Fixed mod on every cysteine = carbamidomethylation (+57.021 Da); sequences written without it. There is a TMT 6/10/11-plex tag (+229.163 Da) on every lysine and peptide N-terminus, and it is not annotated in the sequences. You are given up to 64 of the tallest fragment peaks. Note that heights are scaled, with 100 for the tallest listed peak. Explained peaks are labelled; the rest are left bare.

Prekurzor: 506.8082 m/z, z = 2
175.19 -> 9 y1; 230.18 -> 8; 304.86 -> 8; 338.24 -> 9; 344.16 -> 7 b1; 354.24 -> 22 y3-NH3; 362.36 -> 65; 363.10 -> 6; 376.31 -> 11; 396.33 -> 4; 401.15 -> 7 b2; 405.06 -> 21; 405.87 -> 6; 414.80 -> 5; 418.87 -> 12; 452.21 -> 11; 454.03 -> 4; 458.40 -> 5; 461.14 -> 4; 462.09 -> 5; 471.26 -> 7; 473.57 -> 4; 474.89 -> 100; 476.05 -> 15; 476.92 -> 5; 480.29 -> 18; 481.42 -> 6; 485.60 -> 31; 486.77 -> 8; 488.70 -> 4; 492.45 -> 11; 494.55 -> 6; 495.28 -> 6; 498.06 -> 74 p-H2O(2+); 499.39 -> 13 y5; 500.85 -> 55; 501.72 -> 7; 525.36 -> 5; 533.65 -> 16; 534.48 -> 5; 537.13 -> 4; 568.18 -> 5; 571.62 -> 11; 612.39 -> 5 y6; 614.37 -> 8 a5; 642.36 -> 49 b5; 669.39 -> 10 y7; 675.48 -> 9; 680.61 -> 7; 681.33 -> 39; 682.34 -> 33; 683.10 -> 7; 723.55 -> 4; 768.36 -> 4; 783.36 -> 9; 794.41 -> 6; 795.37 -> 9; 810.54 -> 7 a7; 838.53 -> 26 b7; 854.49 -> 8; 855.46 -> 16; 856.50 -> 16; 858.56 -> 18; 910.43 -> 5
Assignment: NGLGAPVR (very strong)
Mods: only the fixed ones | Theoretical neutral mass: 1011.6028 Da | Precursor mass error: -1.0 ppm | Intensity explained: 25% | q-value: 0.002 | Organism: Homo sapiens | Observed mass: 1011.602 Da

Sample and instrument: Organism(s): Homo sapiens. Conditions of this sample: fraction: 18. Proteolytic enzyme: trypsin. Recorded with CID fragmentation (instrument: Orbitrap Fusion Lumos). Fragments were measured at unit resolution, so match them within 0.5 m/z.